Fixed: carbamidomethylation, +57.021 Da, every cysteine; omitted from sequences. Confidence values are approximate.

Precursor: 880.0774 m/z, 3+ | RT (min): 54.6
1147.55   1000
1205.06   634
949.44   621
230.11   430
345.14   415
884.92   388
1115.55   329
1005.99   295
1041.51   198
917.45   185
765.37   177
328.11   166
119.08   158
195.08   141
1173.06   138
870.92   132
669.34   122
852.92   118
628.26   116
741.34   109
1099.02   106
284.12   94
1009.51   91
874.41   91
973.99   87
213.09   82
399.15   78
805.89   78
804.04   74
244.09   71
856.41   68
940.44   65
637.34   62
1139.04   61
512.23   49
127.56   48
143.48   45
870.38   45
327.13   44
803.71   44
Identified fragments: 213.09 (b2-NH3+), 230.11 (b2+), 244.09 (internal QD), 284.12 (internal PDA), 327.13 (b3-H2O+), 328.11 (b3-NH3+), 345.14 (b3+), 399.15 (internal DPDA), 628.26 (b6+), 637.34 (y11-CH4SO++), 669.34 (y11++), 741.34 (b7+), 765.37 (y21+++), 803.71 (y22+++), 804.04 (y22+++ M+1), 805.89 (y14++), 852.92 (y16-CH4SO++), 856.41 (y15++), 870.38 (b8+), 874.41 (precursor-NH3+++), 884.92 (y16++), 917.45 (y17-CH4SO++), 940.44 (y17-H2O++), 949.44 (y17++), 973.99 (y18-CH4SO++), 1005.99 (y18++), 1009.51 (y19-CH4SO++), 1041.51 (y19++), 1099.02 (y20++), 1115.55 (y21-CH4SO++), 1139.04 (y21-NH3++), 1147.55 (y21++), 1173.06 (y22-CH4SO++), 1205.06 (y22++)
Call: TQDPDAIEGTASDANNVFSNLM(+15.99)RR
Conf.: 0.90
Chemical formula: C107H172N34O42S; Precursor error: +0.6 ppm; Protein match: Condensin complex subunit dpy-26 (dpy-26, G5EGE9)

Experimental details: The sample derives from Caenorhabditis elegans. Recorded for this sample: treatment: BS3 cross-linking; dose: 0.5 mM BS3; extract: in-gel trypsin digest of cross-linked bands. The enzyme used for digestion was trypsin. MS/MS acquired on Orbitrap Ascend.